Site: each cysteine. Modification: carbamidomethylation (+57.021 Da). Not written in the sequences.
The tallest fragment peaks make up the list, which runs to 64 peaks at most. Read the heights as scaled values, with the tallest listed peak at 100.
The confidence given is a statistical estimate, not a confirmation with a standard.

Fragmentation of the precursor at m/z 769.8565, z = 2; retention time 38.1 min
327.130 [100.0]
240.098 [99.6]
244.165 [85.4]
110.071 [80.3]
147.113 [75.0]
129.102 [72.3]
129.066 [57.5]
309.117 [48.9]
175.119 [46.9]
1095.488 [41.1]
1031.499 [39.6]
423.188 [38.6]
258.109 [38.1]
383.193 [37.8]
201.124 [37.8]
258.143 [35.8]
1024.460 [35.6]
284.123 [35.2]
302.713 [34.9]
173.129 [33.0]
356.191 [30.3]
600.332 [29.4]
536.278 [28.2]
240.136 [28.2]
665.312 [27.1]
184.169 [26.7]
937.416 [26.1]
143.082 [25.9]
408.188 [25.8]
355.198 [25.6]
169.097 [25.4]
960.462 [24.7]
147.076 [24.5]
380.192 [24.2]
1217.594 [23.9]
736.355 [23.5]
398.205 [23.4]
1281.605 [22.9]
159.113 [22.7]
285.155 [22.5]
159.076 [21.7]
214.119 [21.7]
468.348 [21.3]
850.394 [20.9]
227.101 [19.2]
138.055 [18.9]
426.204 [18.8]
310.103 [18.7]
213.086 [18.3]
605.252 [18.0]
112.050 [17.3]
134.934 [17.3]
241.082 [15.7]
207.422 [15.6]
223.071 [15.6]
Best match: EQSVASSNAEIM[Oxidation]EK (99%)
Modified residues: oxidation on M12 | Chemical formula: C61H103N17O27S | Precursor mass error: +3.5 ppm | Share of listed intensity explained: 43% | Protein's organism: Caenorhabditis elegans | Measured neutral mass: 1537.698 Da | Order taken from the database: E1-Q2, S3-V4, M12-E13
Fragment annotation: 147.113 (y1), 423.188 (y3), 536.278 (y4), 665.312 (y5), 736.355 (y6), 850.394 (y7), 937.416 (y8), 1024.460 (y9), 1095.488 (y10), 1281.605 (y12), 258.109 (b2), 129.102 (y1-18), 258.143 (y2-18), 960.462 (y9-64), 1031.499 (y10-64), 1217.594 (y12-64), 240.098 (b2-18), 241.082 (b2-17), 327.130 (b3-18), 426.204 (b4-18)

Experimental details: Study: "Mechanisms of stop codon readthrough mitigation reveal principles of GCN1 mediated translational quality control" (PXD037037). Species in the dataset: Caenorhabditis elegans and Homo sapiens. The digest was prepared with trypsin. Mass spectrometer Q Exactive HF, fragmentation HCD.